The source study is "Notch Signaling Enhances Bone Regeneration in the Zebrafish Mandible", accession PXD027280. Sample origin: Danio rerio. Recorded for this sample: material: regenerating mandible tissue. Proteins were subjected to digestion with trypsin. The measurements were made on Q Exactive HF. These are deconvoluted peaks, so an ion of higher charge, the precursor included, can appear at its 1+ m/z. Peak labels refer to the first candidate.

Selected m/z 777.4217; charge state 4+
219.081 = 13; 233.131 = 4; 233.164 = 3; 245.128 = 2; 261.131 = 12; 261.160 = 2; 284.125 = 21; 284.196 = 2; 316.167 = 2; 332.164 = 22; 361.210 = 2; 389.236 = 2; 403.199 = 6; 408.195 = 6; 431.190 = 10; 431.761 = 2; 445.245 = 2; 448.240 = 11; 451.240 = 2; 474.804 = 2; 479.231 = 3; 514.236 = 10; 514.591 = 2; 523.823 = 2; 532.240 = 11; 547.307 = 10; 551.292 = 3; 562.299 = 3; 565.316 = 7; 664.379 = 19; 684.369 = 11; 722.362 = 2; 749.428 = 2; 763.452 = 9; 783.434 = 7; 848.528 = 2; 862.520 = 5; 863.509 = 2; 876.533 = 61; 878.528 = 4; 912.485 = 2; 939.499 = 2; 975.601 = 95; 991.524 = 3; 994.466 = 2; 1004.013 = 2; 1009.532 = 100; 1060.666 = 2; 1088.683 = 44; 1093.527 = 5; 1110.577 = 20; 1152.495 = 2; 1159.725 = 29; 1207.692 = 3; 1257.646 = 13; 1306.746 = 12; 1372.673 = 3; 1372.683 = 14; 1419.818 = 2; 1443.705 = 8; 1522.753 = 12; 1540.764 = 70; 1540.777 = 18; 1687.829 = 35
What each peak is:
- 361.21: y3
- 448.24: y4
- 547.31: y5
- 684.37: y6
- 783.43: y7
- 912.49: y8
- 1009.53: y9
- 1110.58: y10
- 1257.65: y11
- 1372.67: y12
- 1443.71: y13
- 722.36: y13^2+
- 1540.76: y14
- 1687.83: y15
- 565.32: b5
- 664.38: b6
- 389.24: b7^2+
- 876.53: b8
- 975.60: b9
- 1088.68: b10
- 1159.73: b11
- 1306.75: b12
- 1419.82: b13
- 991.52: y9-H2O
- 1522.75: y14-H2O
- 219.08: int(AM(ox))
- 233.16: int(LF-CO)
- 245.13: int(FP)
- 261.16: int(LF)
- 284.13: int(PAD)
- 284.20: int(VIA)
- 316.17: int(FPA)
- 332.16: int(IAM(ox))
- 408.20: int(M(ox)LF)
- 431.19: int(FPAD)
- 445.25: int(IAM(ox)L)
- 479.23: int(AM(ox)LF)
- 532.24: int(PADFT)
- 562.30: int(PEVHV)
Potential peptides:
1. ILSHNVIVVIAM(ox)LFPADFTPEVHVSVDK - firm, 99%
Mods: oxidation on M12 | Monoisotopic mass: 3105.6573 Da | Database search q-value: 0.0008